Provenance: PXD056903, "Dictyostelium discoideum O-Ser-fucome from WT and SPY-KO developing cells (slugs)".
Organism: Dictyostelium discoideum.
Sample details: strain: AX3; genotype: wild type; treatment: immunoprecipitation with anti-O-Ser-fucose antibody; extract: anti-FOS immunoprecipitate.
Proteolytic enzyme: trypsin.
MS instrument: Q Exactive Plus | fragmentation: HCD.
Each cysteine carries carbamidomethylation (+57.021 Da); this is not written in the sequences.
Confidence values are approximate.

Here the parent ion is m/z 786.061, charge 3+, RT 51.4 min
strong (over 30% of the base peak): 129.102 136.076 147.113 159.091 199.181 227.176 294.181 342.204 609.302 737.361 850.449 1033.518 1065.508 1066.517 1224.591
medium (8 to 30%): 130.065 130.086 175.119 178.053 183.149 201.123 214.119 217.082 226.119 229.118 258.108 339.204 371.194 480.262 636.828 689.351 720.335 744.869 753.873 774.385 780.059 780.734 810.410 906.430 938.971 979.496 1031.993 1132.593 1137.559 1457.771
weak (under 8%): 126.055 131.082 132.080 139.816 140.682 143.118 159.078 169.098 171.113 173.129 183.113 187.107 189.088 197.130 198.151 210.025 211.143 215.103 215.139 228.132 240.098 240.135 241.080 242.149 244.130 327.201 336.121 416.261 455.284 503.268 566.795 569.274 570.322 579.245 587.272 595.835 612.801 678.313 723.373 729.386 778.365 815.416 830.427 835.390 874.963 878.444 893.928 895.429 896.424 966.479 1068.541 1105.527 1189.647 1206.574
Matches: {"IIDLDKDGYVSASELQEWFK": "confident, 99%"}
PTMs: none | Chemical formula: C108H162N24O35 | Monoisotopic mass: 2355.1634 Da | Intensity explained: 78% | Protein: Calcium-binding protein G (cbpG, Q54QT8) | Location: 138-157 | Order taken from the database: K6-Y9
Identified fragments: y1 = 147.11, y2 = 294.18, y3 = 480.26, y4 = 609.30, y5 = 737.36, y6 = 850.45, y7 = 979.50, y8 = 1066.52, y9 = 1137.56, y9++ = 569.27, y10 = 1224.59, y10++ = 612.80, y15++ = 893.93, y18++ = 1065.51, b2 = 227.18, b3 = 342.20, b4 = 455.28, b5 = 570.32, b9 = 1033.52, b10 = 1132.59, b10++ = 566.80, b13++ = 689.35, b14++ = 753.87, b15++ = 810.41, b17++ = 938.97, b18++ = 1031.99, b19++ = 1105.53, y1-H2O = 129.10, y1-NH3 = 130.09, y5-NH3 = 720.34, y10-H2O = 1206.57, b12-H2O++ = 636.83, b14-H2O++ = 744.87, a2 = 199.18, p-H2O+++ = 780.06, internal SA-CO = 131.08, internal SA = 159.08, internal VS-H2O = 169.10, internal VS = 187.11, internal SE-CO = 189.09, internal ID-CO = 201.12, internal SE = 217.08, internal ID = 229.12, internal QE-H2O = 240.10, internal LQ = 242.15, internal DK = 244.13, internal QE = 258.11, internal DGY = 336.12, internal ELQ = 371.19, imm(Y) = 136.08, imm(W) = 159.09